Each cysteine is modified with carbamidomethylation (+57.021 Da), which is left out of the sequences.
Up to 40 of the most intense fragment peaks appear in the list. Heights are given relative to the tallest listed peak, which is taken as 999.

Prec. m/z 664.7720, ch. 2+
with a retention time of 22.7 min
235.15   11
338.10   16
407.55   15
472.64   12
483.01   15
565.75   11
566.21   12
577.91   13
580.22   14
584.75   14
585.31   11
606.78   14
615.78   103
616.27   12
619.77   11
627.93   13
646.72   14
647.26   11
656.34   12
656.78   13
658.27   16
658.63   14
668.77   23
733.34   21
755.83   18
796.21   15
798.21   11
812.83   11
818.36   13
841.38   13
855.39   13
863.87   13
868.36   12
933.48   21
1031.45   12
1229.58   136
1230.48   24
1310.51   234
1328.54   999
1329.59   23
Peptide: CHS(+79.97)AEMLSVSK - fair, 70% / CHSAEMLS(+79.97)VSK - speculative, 10% / CHSAEMLSVS(+79.97)K - speculative, 10%
Source protein: Serine/threonine-protein kinase PLK4 (PLK4, O00444); Location: 399-409; Organism: Homo sapiens
Fragment annotation (best match): y10++ at 584.75, precursor-H3PO4++ at 615.78, b6 at 796.21, y9-H3PO4 at 933.48, y9 at 1031.45, precursor at 1328.54

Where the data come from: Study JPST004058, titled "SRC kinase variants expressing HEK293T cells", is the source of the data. This one is from Homo sapiens. The sample: strain: HEK293T; material: cell lysate; extract: TiO2 phosphopeptide enrichment; genotype: GFP only (control). Digested with trypsin.